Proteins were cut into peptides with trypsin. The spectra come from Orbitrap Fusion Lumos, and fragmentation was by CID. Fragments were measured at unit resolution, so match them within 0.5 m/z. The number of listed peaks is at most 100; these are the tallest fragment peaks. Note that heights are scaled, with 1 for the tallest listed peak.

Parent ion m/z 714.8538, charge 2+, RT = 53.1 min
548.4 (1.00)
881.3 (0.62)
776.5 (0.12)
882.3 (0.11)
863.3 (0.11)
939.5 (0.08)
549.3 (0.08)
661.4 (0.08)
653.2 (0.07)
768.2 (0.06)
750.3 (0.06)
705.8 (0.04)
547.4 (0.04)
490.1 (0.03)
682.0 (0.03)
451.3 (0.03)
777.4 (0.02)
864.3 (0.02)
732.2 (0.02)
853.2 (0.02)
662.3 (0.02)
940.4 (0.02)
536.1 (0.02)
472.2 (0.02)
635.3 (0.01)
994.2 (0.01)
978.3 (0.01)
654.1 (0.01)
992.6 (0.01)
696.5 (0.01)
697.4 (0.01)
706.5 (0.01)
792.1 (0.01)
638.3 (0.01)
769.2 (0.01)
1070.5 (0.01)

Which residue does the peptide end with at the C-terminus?
Lysine (K).

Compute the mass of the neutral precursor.
M = (m/z − 1.00728) × 2 = 1427.693 Da.

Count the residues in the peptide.
10 residues long.

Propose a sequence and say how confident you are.
GDADMYDLPK[TMTpro] (99%)

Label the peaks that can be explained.
451.3 y1, 490.1 b5, 548.4 y2, 549.3 y2 isotope, 653.2 b6, 654.1 b6 isotope, 661.4 y3, 662.3 y3 isotope, 705.8 precursor-H2O++, 750.3 b7-H2O, 768.2 b7, 769.2 b7 isotope, 776.5 y4, 777.4 y4 isotope, 853.2 a8, 863.3 b8-H2O, 881.3 b8, 882.3 b8 isotope, 939.5 y5, 940.4 y5 isotope, 978.3 b9

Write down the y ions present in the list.
y1, y2, y3, y4 and y5.

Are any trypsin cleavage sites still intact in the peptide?
Zero missed sites.

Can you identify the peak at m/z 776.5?
The peak at m/z 776.5 is the ion y4, which here means the last 4 residues (DLPK), charge 1+.

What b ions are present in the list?
b5, b6, b7, b8 and b9.